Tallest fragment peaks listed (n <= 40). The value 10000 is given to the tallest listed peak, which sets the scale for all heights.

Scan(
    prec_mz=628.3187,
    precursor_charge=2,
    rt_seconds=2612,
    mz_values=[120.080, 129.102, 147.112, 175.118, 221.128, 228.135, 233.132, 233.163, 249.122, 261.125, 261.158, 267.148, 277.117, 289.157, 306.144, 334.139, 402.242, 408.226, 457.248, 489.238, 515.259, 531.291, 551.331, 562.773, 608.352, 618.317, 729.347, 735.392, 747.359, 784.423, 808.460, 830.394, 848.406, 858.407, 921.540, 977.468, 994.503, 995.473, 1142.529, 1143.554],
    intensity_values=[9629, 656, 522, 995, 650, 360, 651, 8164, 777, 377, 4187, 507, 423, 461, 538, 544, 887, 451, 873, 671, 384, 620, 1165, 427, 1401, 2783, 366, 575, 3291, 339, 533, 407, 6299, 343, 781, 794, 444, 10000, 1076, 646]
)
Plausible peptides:
1. LFFTESELNR [almost certain, 99%]
Mods: none
Molecular formula: C57H86N14O18
Precursor error: -1.3 ppm
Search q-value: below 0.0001
Protein match: C2H2-type domain-containing protein (hinf-1, O45494)
Protein positions: 421-430
Residues whose order the peaks leave open: L1-F2
Peak annotations:
y8: 995.473
imm(F): 120.080
a2: 233.163
y7: 848.406
b2: 261.158
y6: 747.359
y5: 618.317
y1: 175.118
y3: 402.242
y8-H2O: 977.468
int(FT): 249.122
y8-H2O(2+): 489.238
int(FT-CO): 221.128
y4: 531.291
y2: 289.157
b3: 408.226
y9-H2O(2+): 562.773
y7-H2O: 830.394
y6-H2O: 729.347
int(LN): 228.135

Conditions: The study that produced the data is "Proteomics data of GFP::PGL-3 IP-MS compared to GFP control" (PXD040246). Taxon: Caenorhabditis elegans. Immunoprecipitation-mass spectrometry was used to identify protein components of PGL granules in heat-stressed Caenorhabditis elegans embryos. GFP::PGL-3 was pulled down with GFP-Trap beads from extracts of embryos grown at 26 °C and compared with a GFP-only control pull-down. Experimental condition: material: embryos; treatment: heat stress (26 °C); extract: GFP-Trap immunoprecipitation. The digest was prepared with trypsin. Instrument: Orbitrap Exploris 480 (fragmentation by HCD).